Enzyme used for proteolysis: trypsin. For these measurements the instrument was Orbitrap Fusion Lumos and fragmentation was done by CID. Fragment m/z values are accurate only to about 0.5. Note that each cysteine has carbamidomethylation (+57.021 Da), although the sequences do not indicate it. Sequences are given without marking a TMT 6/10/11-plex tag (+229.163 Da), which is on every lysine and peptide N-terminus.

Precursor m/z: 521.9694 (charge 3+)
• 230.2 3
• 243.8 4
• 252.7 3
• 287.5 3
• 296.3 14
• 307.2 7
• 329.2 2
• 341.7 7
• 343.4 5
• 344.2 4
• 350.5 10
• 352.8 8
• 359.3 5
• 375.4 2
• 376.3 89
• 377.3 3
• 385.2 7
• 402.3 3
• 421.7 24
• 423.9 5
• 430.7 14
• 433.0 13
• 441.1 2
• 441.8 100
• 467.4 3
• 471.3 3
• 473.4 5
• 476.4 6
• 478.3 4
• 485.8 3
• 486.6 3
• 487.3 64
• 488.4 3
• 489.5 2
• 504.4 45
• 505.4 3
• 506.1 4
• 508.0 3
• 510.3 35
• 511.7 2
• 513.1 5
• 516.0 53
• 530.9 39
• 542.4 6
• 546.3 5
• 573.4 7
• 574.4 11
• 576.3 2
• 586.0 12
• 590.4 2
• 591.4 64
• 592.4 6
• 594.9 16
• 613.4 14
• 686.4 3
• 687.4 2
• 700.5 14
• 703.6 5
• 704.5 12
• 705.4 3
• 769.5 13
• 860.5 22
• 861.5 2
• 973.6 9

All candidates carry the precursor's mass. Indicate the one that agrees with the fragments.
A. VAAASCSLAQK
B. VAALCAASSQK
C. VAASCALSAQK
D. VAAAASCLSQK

D (VAAAASCLSQK).

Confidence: near certain
Peak assignments: 252.7 [y2²⁺], 296.3 [y3²⁺], 307.2 [b5²⁺], 329.2 [b1], 352.8 [y4²⁺], 359.3 [y1-NH3], 376.3 [y1], 377.3 [y1 iso1], 421.7 [b7-H2O²⁺], 430.7 [b7²⁺], 433.0 [y5²⁺], 471.3 [b3], 476.4 [y6²⁺], 487.3 [b8²⁺], 504.4 [y2], 505.4 [y2 iso1], 516.0 [parent-H2O³⁺], 530.9 [b9²⁺], 542.4 [b4], 573.4 [y3-H2O], 586.0 [b10-H2O²⁺], 591.4 [y3], 592.4 [y3 iso1], 594.9 [b10²⁺], 613.4 [b5], 686.4 [y4-H2O], 700.5 [b6], 704.5 [y4], 705.4 [y4 iso1], 860.5 [b7], 861.5 [b7 iso1], 973.6 [b8]